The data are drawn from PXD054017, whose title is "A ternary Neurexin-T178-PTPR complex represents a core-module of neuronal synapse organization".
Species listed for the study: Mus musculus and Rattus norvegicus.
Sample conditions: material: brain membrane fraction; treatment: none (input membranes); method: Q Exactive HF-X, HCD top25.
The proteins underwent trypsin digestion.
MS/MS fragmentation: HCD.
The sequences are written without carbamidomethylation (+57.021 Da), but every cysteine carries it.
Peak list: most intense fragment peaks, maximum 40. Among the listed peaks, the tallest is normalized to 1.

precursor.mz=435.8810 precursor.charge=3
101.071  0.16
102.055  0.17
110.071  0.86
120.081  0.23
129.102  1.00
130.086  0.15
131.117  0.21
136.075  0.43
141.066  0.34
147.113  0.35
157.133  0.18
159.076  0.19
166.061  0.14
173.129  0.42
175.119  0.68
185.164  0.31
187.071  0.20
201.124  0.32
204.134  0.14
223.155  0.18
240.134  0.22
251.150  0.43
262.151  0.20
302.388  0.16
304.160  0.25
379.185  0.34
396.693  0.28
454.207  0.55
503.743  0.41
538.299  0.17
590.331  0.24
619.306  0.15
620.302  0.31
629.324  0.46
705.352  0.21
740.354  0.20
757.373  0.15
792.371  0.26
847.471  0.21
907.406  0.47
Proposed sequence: ADIVDSDTAKDR (prob. 99%)
PTMs: none | Calculated mass: 1304.6208 Da | Precursor mass error: +0.3 ppm | Bonds covered: 7 of 11 | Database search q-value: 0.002 | Order not shown by the fragments: A1-D2, T8-D11
Ion assignments:
175.119: y1 +R
590.331: y5
705.352: y6 +D
792.371: y7 +S
396.693: y7 2+
907.406: y8 +D
454.207: y8 2+
503.743: y9 2+ +V
187.071: b2 +AD
159.076: a2